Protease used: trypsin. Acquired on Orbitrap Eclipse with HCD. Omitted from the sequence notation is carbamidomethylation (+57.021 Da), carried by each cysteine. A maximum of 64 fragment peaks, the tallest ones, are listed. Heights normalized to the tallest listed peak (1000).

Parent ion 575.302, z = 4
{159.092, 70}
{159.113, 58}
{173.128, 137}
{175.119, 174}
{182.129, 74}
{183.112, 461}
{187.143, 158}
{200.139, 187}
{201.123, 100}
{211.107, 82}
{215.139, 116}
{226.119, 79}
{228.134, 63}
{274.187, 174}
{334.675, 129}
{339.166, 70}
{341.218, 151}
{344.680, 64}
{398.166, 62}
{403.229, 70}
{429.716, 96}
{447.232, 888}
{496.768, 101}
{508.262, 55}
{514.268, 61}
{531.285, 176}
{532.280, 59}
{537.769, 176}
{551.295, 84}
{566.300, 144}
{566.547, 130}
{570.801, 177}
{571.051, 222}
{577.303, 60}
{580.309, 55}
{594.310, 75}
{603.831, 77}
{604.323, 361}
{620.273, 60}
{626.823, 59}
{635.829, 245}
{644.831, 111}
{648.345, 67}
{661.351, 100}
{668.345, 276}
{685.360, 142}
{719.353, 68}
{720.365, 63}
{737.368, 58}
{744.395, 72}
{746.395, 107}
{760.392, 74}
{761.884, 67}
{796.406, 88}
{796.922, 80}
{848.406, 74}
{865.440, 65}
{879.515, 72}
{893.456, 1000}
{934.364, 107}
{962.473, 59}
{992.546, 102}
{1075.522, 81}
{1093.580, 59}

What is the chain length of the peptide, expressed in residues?
20 residues long.

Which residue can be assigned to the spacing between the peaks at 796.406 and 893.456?
The spacing comes out at 97.050. That corresponds to proline (P), residue mass 97.053.

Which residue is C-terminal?
R = arginine.

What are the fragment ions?
y1+ +R (175.12), y2+ +V (274.19), y3+ +E (403.23), y4+ +Q (531.29), y5+ +H (668.35), y5++ (334.68), y6+ +Q (796.41), y7+ +P (893.46), y7++ (447.23), y8++ +V (496.77), y9+ +T (1093.58), y10++ +L (603.83), y11++ +D (661.35), y13++ +GL (746.40), y14++ +T (796.92), y15+++ +H (577.30), y17+++ +NV (648.35), b2+ +QV (228.13), y4-NH3+ (514.27), b2-NH3+ (211.11), b3-NH3+ (339.17), b5-H2O+ (551.30), b6-H2O++ (344.68), b10-NH3+ (1075.52), b10-H2O++ (537.77), b11-H2O++ (594.31), b12-H2O++ (644.83), a2+ (200.14), p-H2O++++ (570.80), p-NH3++++ (571.05), TV-CO internal (173.13), TV-H2O internal (183.11), LT-CO internal (187.14), TV internal (201.12), LT internal (215.14), PQ internal (226.12)

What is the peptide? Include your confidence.
QVQNVHTGLDLTVPQHQEVR (confidence 99%)

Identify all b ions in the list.
b2.

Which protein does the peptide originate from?
HCLS1-binding protein 3 (Hs1bp3, G3HDI8), residues 12 to 31.

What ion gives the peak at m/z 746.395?
What appears at m/z 746.395 is y13++, namely the last 13 residues (GLDLTVPQHQEVR), charge 2+.